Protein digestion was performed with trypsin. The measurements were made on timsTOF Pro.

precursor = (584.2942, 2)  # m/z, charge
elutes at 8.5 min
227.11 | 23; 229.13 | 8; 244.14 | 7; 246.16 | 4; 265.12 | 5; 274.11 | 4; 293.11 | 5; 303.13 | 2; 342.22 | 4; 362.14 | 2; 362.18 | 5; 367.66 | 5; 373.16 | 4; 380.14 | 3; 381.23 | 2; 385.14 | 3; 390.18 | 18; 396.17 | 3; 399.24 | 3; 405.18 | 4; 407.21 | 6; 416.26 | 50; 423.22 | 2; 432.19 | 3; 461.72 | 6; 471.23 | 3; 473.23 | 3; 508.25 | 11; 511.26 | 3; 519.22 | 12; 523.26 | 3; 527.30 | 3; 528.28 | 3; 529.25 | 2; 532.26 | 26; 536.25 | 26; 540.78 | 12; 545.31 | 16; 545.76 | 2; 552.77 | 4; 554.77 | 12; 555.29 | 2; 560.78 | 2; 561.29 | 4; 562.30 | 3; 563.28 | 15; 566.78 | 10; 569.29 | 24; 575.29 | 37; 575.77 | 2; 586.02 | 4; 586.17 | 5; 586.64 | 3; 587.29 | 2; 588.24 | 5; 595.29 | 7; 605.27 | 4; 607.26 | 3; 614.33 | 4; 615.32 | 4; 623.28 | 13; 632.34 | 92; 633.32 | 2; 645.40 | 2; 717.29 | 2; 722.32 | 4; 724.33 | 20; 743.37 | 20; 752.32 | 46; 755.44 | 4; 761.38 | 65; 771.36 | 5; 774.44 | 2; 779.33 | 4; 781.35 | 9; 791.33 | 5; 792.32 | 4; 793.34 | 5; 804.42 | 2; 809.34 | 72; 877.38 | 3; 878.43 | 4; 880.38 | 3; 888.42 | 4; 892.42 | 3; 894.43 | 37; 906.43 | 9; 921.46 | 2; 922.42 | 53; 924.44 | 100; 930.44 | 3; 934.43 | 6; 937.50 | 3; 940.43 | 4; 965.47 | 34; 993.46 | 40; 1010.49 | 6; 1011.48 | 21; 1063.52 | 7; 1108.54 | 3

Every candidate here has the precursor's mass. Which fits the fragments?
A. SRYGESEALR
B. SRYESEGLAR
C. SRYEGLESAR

The peptide is SRYESEGLAR (B). Ion types: b and y; matched: 9 for A, 17 for B and 11 for C.

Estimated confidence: 99%
Fragment ions: 246.16: y2 | 416.26: y4 | 545.31: y5 | 632.34: y6 | 761.38: y7 | 924.44: y8 | 540.78: y9++ | 244.14: b2 | 407.21: b3 | 536.25: b4 | 623.28: b5 | 752.32: b6 | 809.34: b7 | 405.18: b7++ | 922.42: b8 | 461.72: b8++ | 993.46: b9 | 229.13: y2-NH3 | 342.22: y3-NH3 | 399.24: y4-NH3 | 527.30: y5-H2O | 528.28: y5-NH3 | 614.33: y6-H2O | 615.32: y6-NH3 | 743.37: y7-H2O | 906.43: y8-H2O | 1063.52: y9-NH3 | 532.26: y9-NH3++ | 227.11: b2-NH3 | 390.18: b3-NH3 | 519.22: b4-NH3 | 605.27: b5-H2O | 367.66: b6-H2O++ | 791.33: b7-H2O | 792.32: b7-NH3 | 396.17: b7-H2O++ | 508.25: a4 | 595.29: a5 | 724.33: a6 | 781.35: a7 | 894.43: a8 | 965.47: a9 | 575.29: precursor-H2O++ | 265.12: int YE-CO | 274.11: int SEG | 293.11: int YE | 362.14: int YES-H2O | 380.14: int YES